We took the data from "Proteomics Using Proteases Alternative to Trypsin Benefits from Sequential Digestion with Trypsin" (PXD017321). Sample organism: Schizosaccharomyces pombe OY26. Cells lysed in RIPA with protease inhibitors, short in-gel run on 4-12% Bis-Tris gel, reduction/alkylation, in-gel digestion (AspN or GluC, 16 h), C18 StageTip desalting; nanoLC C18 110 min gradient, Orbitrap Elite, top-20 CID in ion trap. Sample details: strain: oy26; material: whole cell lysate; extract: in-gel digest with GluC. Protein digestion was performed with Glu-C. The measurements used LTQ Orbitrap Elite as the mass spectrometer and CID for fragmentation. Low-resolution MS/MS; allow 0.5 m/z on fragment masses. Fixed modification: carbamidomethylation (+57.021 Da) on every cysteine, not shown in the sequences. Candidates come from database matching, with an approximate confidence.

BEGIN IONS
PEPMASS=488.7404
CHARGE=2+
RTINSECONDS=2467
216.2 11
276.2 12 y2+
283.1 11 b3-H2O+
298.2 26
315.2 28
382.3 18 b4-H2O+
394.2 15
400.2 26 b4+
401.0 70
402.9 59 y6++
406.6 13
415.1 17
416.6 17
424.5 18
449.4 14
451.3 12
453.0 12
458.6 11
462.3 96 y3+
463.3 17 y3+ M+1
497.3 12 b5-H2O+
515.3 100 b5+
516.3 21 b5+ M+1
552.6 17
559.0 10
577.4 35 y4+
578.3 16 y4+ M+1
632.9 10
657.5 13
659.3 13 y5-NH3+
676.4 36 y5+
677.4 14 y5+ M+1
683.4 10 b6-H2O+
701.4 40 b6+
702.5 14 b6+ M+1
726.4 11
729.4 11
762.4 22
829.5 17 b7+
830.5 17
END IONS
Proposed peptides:
* GDKVDWKE | high
Error: +0.1 ppm | Matched intensity: 60% | Protein's organism: Schizosaccharomyces pombe